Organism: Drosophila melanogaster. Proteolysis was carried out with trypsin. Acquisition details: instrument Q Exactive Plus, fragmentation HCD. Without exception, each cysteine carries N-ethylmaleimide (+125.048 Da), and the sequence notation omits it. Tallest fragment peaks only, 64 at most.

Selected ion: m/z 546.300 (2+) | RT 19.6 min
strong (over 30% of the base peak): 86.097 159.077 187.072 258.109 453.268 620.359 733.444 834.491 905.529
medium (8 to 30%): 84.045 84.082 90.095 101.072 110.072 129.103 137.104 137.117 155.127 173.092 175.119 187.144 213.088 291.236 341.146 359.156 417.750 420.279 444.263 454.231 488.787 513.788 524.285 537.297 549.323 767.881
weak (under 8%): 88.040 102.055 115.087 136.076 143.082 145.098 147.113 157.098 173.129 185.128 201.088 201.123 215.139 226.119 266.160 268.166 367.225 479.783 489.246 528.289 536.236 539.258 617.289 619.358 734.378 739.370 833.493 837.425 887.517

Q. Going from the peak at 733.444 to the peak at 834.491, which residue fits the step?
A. Between the peaks lies a gap of 101.047, matching threonine (T), for which the residue mass is 101.048.

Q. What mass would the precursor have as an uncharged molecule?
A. From (m/z − 1.00728) × 2 we get 1090.585 Da.

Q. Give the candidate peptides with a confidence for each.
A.
  DAATIAEEK[+8.0142]K[+8.0142], very strong, 99%

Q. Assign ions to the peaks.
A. 187.072 is b2 | 834.491 is y7 | 620.359 is y5 | 159.077 is a2 | 733.444 is y6 | 258.109 is b3 | 453.268 is y8(2+) | 905.529 is y8 | 86.097 is Imm-L/I | 359.156 is b4 | 137.117 is y1-H2O | 341.146 is b4-H2O | 537.297 is precursor-H2O(2+) | 155.127 is y1 | 291.236 is y2 | 417.750 is y7(2+) | 454.231 is b5-H2O | 444.263 is y8-H2O(2+) | 173.092 is internal AT | 488.787 is y9(2+) | 549.323 is y4 | 187.144 is internal TI-CO | 420.279 is y3 | 84.045 is Imm-E-H2O | 185.128 is internal IA | 145.098 is internal AT-CO | 479.783 is y9-H2O(2+) | 215.139 is internal TI | 115.087 is internal AA-CO | 102.055 is Imm-E | 88.040 is a1 | 143.082 is internal AA | 887.517 is y8-H2O | 367.225 is y6(2+) | 266.160 is internal EK[+8.0142] | 201.088 is internal AE

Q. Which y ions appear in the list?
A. y1, y2, y3, y4, y5, y6, y7, y8 and y9.

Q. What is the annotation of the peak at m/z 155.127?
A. mz=155.127; ion=y1; description=the last residue (K), charge 1+

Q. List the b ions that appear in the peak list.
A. b2, b3 and b4.